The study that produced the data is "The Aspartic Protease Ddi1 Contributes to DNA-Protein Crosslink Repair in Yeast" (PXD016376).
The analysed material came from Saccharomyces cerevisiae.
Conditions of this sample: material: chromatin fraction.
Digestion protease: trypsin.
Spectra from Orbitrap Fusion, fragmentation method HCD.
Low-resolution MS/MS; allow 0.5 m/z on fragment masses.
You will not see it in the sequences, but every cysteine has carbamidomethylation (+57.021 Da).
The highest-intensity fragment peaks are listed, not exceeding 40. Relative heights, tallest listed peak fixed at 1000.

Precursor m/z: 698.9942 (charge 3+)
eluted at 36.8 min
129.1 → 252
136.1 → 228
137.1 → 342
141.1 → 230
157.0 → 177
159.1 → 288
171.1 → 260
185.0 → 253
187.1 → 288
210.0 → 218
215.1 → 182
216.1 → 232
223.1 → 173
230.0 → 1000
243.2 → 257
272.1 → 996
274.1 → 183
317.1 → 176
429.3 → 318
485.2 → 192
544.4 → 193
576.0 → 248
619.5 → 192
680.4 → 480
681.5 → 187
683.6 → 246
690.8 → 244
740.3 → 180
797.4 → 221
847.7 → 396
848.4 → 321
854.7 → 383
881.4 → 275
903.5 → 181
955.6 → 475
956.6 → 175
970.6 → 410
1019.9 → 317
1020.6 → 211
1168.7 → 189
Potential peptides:
1. GESQTNIEIEK(+8)EEDWNR(+10): 99%
Molecular formula: C74[13C]12H133N19[15N]6O35 | Theoretical neutral mass: 2093.9621 Da | Matched intensity: 26% | Neutral mass: 2093.961 Da | Residues the ladder does not order: T5-K11, E12-D14, W15-N16
Explained peaks: 159.1 immonium W, 185.0 y1, 187.1 b2, 243.2 y3(2+), 274.1 b3, 485.2 y3, 619.5 b11(2+), 680.4 y16(3+), 683.6 y10(2+) or b12(2+), 847.7 y13(2+), 1019.9 y16(2+)